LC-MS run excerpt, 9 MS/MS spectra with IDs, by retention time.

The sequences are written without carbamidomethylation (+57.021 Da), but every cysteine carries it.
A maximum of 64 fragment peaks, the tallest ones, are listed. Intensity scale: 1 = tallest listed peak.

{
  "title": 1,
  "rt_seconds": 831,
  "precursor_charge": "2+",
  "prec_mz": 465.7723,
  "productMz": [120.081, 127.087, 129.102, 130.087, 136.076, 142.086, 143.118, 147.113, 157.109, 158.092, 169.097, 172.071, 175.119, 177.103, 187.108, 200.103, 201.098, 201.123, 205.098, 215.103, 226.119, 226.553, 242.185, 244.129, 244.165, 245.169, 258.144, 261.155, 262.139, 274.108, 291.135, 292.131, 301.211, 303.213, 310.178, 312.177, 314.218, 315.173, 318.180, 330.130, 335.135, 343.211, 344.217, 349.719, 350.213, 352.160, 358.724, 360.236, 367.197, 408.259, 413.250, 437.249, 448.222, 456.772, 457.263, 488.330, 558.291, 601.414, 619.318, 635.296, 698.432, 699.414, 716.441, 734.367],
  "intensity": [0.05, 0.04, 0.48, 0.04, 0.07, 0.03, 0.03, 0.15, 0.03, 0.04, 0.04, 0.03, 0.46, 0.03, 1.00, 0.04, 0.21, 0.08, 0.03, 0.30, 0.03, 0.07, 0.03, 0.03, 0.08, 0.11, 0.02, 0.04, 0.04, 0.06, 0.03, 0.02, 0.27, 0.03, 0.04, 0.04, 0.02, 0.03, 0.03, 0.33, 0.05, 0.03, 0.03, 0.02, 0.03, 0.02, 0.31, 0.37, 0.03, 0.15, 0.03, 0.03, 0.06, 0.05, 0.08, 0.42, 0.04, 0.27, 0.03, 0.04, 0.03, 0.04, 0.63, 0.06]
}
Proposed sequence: DVDLKGKR 0.99
Mass error: +0.7 ppm
Peak identities:
mz,ion
175.119,y1
303.213,y2
360.236,y3
488.330,y4
601.414,y5
301.211,y5++
716.441,y6
358.724,y6++
408.259,y7++
215.103,b2
330.130,b3
157.109,y1-H2O
158.092,y1-NH3
343.211,y3-NH3
698.432,y6-H2O
699.414,y6-NH3
349.719,y6-H2O++
350.213,y6-NH3++
187.108,a2
457.263,p-NH3++
242.185,int LK
314.218,int KGK

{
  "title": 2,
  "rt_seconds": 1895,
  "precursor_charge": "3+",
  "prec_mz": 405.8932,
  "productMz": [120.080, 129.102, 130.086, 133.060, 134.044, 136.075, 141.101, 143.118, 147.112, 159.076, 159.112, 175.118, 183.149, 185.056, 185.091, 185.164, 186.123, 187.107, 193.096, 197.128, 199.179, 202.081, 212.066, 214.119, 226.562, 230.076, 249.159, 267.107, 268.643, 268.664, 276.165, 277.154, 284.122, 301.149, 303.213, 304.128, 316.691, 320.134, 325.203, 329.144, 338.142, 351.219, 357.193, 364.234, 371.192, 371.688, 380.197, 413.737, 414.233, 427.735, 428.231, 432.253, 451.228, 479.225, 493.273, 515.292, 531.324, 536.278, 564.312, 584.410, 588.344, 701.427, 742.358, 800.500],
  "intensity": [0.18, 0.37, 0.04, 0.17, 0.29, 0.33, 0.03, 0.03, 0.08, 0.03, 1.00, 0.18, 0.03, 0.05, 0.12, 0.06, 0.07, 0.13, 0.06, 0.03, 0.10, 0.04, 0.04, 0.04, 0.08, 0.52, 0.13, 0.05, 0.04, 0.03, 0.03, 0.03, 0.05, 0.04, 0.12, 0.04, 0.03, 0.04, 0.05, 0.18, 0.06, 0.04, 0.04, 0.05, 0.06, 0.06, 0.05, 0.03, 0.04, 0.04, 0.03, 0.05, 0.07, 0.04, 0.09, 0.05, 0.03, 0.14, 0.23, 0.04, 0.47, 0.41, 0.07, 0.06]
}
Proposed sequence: SVDNVLGVEKR 0.99
Mass error: -3.4 ppm
Peak identities:
mz,ion
175.118,y1
303.213,y2
432.253,y3
531.324,y4
588.344,y5
701.427,y6
351.219,y6++
800.500,y7
515.292,y9++
187.107,b2
284.122,b3-H2O
159.112,a2
329.144,int VDN
414.233,int GVEK

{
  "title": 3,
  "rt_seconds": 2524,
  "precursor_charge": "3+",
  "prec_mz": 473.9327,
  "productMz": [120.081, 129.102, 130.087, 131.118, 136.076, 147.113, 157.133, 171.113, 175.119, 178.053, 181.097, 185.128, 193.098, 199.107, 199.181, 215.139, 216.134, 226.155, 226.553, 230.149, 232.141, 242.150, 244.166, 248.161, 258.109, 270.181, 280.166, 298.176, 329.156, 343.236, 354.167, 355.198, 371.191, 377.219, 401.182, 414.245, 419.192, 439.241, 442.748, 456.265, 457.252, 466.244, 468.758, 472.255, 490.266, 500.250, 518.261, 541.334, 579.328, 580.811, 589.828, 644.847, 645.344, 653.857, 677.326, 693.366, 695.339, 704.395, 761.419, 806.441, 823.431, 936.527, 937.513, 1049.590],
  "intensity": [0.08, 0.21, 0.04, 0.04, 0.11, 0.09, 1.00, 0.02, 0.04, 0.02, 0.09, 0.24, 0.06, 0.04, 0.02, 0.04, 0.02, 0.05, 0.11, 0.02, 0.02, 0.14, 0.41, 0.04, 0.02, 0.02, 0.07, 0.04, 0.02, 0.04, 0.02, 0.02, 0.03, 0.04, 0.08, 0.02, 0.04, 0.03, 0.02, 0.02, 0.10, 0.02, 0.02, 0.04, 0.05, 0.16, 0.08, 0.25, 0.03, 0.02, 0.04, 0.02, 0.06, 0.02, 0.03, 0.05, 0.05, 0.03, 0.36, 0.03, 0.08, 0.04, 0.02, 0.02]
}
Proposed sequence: IQELIKENGFTK 0.99
Mass error: -0.5 ppm
Peak identities:
mz,ion
147.113,y1
248.161,y2
695.339,y6
823.431,y7
936.527,y8
468.758,y8++
1049.590,y9
589.828,y10++
653.857,y11++
242.150,b2
371.191,b3
129.102,y1-H2O
130.087,y1-NH3
230.149,y2-H2O
377.219,y3-H2O
677.326,y6-H2O
580.811,y10-H2O++
644.847,y11-H2O++
645.344,y11-NH3++
354.167,b3-NH3
120.081,Imm-F

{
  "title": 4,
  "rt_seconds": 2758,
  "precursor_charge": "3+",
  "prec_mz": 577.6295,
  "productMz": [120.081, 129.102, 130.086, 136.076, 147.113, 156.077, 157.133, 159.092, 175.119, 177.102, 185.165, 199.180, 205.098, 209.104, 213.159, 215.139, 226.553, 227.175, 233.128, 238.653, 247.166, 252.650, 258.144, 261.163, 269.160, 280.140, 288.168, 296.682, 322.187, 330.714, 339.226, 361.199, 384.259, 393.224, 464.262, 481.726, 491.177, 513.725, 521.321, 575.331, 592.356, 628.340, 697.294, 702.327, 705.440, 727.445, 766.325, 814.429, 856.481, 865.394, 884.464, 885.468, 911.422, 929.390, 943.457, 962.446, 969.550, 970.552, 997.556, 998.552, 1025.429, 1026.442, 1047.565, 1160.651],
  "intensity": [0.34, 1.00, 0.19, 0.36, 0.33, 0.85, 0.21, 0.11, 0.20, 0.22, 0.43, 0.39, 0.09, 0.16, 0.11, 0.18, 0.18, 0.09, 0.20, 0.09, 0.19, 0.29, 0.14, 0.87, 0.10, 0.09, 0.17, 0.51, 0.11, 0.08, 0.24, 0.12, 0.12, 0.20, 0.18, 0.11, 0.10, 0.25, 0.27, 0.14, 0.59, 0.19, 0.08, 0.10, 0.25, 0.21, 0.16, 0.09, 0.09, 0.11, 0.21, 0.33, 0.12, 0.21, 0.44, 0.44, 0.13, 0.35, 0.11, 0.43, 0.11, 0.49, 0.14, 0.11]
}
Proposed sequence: KAIAHAIPYDDM(ox)LEK 0.99
Mass error: -2.4 ppm
Peak identities:
mz,ion
147.113,y1
766.325,y6
929.390,y7
1026.442,y8
513.725,y8++
384.259,b4
521.321,b5
261.163,b5++
592.356,b6
296.682,b6++
705.440,b7
129.102,y1-H2O
130.086,y1-NH3
258.144,y2-H2O
702.327,y6-CH4SO
865.394,y7-CH4SO
962.446,y8-CH4SO
481.726,y8-CH4SO++
252.650,b5-NH3++
575.331,b6-NH3
288.168,b6-NH3++
280.140,int AHA
322.187,int IAH
393.224,int AIAH
491.177,int PYDD
136.076,Imm-Y

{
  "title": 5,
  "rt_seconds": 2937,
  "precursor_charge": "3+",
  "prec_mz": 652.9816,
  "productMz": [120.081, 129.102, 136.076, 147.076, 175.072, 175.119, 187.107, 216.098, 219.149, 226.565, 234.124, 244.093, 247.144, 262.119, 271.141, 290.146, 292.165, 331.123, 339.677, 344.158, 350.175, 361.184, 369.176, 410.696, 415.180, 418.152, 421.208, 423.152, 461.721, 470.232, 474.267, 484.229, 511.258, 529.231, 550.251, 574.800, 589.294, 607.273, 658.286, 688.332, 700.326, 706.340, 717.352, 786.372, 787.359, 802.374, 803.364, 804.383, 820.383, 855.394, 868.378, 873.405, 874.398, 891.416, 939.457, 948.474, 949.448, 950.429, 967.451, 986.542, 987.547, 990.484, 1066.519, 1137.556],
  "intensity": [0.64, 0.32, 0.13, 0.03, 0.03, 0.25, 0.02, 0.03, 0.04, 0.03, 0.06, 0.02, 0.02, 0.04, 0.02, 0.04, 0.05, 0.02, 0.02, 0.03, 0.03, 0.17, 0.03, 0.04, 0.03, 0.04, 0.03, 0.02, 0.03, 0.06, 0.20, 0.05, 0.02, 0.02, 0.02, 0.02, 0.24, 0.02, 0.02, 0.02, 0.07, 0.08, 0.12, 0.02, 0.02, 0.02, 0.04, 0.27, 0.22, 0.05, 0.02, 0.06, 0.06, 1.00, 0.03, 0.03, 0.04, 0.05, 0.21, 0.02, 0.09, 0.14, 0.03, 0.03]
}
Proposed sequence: YKEEGVNFVSSQDIADR 0.98
Mass error: +0.2 ppm
Peak identities:
mz,ion
175.119,y1
290.146,y2
361.184,y3
474.267,y4
589.294,y5
717.352,y6
804.383,y7
891.416,y8
990.484,y9
1137.556,y10
292.165,b2
421.208,b3
550.251,b4
607.273,b5
706.340,b6
820.383,b7
410.696,b7++
967.451,b8
484.229,b8++
1066.519,b9
344.158,y3-NH3
700.326,y6-NH3
350.175,y6-H2O++
786.372,y7-H2O
787.359,y7-NH3
873.405,y8-H2O
874.398,y8-NH3
688.332,b6-H2O
802.374,b7-H2O
803.364,b7-NH3
949.448,b8-H2O
950.429,b8-NH3
939.457,a8
147.076,int SS-CO
175.072,int SS
187.107,int VS
216.098,int SQ
219.149,int FV-CO
234.124,int NF-CO
244.093,int QD
247.144,int FV
262.119,int NF
271.141,int GVN
331.123,int SQD
415.180,int EEGV
120.081,Imm-F
136.076,Imm-Y

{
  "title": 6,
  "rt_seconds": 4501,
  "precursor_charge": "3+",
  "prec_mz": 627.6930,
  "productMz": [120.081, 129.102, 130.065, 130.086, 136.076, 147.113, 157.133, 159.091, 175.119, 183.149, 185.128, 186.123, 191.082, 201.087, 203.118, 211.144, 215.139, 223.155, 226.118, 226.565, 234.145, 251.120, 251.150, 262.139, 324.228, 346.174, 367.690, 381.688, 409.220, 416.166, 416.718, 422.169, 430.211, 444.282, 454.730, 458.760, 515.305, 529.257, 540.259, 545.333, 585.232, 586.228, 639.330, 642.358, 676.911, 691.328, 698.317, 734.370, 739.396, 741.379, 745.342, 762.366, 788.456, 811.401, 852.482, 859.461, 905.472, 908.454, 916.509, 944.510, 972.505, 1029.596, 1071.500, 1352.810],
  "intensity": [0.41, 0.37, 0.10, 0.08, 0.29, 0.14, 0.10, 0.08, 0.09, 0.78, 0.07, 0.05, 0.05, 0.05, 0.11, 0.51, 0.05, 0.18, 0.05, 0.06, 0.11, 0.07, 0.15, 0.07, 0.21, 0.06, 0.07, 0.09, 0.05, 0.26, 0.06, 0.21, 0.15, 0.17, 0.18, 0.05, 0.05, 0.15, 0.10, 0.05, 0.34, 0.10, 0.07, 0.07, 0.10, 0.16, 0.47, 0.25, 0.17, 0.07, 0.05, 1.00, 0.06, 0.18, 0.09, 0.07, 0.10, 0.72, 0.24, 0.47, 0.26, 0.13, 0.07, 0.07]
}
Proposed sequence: FMHIPLILGADKTPLSK 0.99
Mass error: -1.2 ppm
Peak identities:
mz,ion
147.113,y1
234.145,y2
444.282,y4
545.333,y5
788.456,y7
916.509,y9
458.760,y9++
1029.596,y10
515.305,y10++
1352.810,y13
676.911,y13++
529.257,b4
739.396,b6
852.482,b7
129.102,y1-H2O
130.086,y1-NH3
859.461,b16-NH3++
251.120,a2
120.081,Imm-F

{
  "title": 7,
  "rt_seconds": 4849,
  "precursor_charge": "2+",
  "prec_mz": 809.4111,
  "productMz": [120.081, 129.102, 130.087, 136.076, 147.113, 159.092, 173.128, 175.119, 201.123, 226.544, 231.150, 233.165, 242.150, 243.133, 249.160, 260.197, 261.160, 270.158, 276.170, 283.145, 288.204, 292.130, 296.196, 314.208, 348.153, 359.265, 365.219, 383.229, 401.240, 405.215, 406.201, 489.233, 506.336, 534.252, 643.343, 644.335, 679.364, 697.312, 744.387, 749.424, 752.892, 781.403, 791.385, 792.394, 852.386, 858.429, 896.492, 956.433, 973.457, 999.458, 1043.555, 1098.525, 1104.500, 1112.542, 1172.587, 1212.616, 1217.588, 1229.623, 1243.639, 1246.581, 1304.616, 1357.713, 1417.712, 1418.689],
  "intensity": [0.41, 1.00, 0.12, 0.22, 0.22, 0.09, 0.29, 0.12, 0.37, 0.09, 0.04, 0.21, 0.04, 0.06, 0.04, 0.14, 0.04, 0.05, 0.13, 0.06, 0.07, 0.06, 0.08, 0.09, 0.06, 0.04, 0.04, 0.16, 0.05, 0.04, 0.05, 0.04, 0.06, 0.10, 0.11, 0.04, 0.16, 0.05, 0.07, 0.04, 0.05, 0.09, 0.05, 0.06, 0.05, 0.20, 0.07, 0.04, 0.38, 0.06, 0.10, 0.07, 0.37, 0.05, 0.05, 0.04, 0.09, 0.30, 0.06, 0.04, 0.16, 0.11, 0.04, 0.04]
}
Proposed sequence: SILSLMDNTPEEIR 0.99
Mass error: -0.2 ppm
Peak identities:
mz,ion
175.119,y1
288.204,y2
643.343,y5
744.387,y6
858.429,y7
973.457,y8
1104.500,y9
1217.588,y10
1304.616,y11
1417.712,y12
201.123,b2
314.208,b3
401.240,b4
956.433,y8-NH3
296.196,b3-H2O
383.229,b4-H2O
173.128,a2

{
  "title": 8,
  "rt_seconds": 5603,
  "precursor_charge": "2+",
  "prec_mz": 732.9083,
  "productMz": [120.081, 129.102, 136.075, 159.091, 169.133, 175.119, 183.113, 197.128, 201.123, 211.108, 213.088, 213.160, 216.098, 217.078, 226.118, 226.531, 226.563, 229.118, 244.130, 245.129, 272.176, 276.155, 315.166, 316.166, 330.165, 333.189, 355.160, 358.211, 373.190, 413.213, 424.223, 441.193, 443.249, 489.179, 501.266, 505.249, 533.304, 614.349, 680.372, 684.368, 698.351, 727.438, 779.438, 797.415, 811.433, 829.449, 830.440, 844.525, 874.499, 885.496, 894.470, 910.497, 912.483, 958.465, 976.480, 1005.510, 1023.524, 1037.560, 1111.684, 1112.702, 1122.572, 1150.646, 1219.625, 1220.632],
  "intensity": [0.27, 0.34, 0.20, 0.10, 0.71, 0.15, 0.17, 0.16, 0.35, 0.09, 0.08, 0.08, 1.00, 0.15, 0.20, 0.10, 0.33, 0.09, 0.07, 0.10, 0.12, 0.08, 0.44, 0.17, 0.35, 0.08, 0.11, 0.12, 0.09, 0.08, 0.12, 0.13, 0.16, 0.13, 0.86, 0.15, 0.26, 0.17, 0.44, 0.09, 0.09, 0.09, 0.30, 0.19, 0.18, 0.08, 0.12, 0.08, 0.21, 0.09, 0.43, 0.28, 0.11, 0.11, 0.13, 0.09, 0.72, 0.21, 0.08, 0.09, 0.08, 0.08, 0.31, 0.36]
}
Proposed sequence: TNVLYFILPQEK 0.99
Mass error: -0.3 ppm
Peak identities:
mz,ion
276.155,y2
501.266,y4
614.349,y5
727.438,y6
874.499,y7
1037.560,y8
1150.646,y9
216.098,b2
315.166,b3
129.102,y1-H2O
355.160,int PQE
424.223,int LYF
120.081,Imm-F
136.075,Imm-Y

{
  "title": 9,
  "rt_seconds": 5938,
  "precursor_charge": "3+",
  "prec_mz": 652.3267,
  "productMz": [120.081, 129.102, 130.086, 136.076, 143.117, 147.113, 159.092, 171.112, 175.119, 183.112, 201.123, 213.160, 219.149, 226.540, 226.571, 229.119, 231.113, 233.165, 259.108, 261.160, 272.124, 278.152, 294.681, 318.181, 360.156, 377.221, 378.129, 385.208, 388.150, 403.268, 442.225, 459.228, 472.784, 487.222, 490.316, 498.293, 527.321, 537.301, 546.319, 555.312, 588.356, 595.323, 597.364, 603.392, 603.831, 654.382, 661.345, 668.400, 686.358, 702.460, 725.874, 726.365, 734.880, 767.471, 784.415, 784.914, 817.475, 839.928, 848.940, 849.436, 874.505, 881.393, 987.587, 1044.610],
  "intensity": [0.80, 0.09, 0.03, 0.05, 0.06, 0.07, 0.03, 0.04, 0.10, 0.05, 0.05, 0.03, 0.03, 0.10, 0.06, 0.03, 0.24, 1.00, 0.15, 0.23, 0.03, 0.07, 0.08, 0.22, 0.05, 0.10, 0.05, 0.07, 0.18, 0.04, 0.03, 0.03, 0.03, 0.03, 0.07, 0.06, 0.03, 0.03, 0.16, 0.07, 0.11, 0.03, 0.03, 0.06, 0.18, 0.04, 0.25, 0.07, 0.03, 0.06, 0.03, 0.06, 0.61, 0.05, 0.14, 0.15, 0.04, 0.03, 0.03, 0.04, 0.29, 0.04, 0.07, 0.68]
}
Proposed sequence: (pyro)-QFEVFDDFIKDVGTRR 0.99
Mass error: -0.1 ppm
Peak identities:
mz,ion
175.119,y1
588.356,y5
294.681,y5++
472.784,y8++
546.319,y9++
603.831,y10++
661.345,y11++
734.880,y12++
784.415,y13++
848.940,y14++
259.108,b2
388.150,b3
487.222,b4
686.358,y6-NH3
595.323,y10-NH3++
725.874,y12-H2O++
726.365,y12-NH3++
839.928,y14-H2O++
231.113,a2
360.156,a3
201.123,int EV-CO
229.119,int EV
233.165,int FI-CO
261.160,int FI
272.124,int DVG
378.129,int FDD
120.081,Imm-F
784.914,y13++ isotope
849.436,y14++ isotope

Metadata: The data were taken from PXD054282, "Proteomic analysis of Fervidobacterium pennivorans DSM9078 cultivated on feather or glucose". Sample species: Fervidobacterium pennivorans DSM 9078. The study asks which enzymes the thermophilic anaerobe Fervidobacterium pennivorans DSM 9078 uses to degrade chicken feather keratin. Cells were grown with feather or glucose as the sole carbon source, and both the cellular proteome and the exoproteome were analysed by label-free shotgun proteomics. Recorded for this sample: strain: DSM 9078; genome: CP003260. For digestion, trypsin was used. Instrument | Orbitrap Exploris 480.